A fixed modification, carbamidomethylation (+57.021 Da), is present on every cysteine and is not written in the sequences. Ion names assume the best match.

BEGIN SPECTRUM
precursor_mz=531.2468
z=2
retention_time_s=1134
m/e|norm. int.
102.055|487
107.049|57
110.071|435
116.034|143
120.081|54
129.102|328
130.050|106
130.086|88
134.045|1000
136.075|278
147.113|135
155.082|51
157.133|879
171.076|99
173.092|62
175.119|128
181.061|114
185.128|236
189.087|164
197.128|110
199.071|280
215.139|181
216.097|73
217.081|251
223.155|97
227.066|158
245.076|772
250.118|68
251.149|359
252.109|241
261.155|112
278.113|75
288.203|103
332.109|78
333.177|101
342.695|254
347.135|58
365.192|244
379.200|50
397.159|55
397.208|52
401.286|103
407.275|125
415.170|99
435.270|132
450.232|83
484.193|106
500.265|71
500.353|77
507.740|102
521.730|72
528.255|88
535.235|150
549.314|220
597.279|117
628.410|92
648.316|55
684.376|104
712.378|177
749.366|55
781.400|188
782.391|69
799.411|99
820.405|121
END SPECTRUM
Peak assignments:
mz,ion
134.045,y1
185.128,b2
435.270,b4
549.314,b5
712.378,b6
799.411,b7
116.034,y1-H2O
245.076,y2-H2O
332.109,y3-H2O
781.400,b7-H2O
157.133,a2
407.275,a4
189.087,internal-SE-CO
199.071,internal-SE-H2O
217.081,internal-SE
223.155,internal-LH-CO
250.118,internal-NY-CO
251.149,internal-LH
252.109,internal-HN
278.113,internal-NY
365.192,internal-LHN
415.170,internal-HNY
528.255,internal-LHNY
102.055,imm. E
110.071,imm. H
136.075,imm. Y
Matches:
#1 AILHNYSED (99%)
PTMs: none
Molecular formula: C46H68N12O17
Calculated monoisotopic mass: 1060.4825 Da
Explained intensity: 65%
Cleavages seen: 6 of 8
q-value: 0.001
Measured neutral mass: 1060.479 Da
Termini: one end was not made by the enzyme

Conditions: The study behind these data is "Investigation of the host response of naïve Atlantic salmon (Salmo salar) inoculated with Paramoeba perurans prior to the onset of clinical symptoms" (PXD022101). The sample is from Salmo salar. The sample: material: blood serum. Proteolysis: trypsin. Instrument: Q Exactive; fragmentation: HCD.